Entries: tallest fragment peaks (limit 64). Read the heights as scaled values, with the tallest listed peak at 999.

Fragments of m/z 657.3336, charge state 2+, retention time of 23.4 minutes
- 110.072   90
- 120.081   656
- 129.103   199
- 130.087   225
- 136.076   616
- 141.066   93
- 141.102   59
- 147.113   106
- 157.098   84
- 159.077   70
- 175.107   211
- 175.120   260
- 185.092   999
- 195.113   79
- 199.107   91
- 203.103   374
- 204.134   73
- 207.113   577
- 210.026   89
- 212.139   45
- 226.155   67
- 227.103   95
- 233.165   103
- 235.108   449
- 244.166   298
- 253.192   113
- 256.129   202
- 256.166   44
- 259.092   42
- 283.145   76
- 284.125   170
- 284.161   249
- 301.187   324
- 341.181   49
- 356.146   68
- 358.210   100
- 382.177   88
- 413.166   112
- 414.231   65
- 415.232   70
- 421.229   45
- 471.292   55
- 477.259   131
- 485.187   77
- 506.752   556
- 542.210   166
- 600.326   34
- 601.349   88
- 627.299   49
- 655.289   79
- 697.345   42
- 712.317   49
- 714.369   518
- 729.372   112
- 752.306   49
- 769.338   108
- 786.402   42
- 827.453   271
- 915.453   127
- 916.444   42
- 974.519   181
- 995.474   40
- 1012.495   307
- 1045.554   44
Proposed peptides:
1. TTVPEE(+57.02)ELNPK (35%)
2. TTVPEEE(+57.02)LNPK (20%)
3. TTVPE(+57.02)EELNPK (20%)
4. none of these (25%)
Positional isomers that this scan does not fully resolve.
Observed mass: 1312.653 Da
Marked peaks, taking the likeliest candidate: 147.113 -> y1, 244.166 -> y2, 358.210 -> y3, 471.292 -> y4, 786.402 -> y6, 1012.495 -> y8, 506.752 -> y8²⁺, 203.103 -> b2, 129.103 -> y1-H2O, 130.087 -> y1-NH3, 226.155 -> y2-H2O, 341.181 -> y3-NH3, 995.474 -> y8-NH3, 185.092 -> b2-H2O, 284.161 -> b3-H2O, 175.107 -> a2, 413.166 -> PEE(+57.02) internal, 542.210 -> PEE(+57.02)E internal, 655.289 -> PEE(+57.02)EL internal, 769.338 -> PEE(+57.02)ELN internal

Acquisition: This one is from Homo sapiens. Experimental condition: material: in vitro kinase reaction (recombinant GST-HIF1a); treatment: kinase: PLK1 K82R (kinase-dead control). enzyme=trypsin. The fragmentation method was HCD, and the measurements were made on Q Exactive.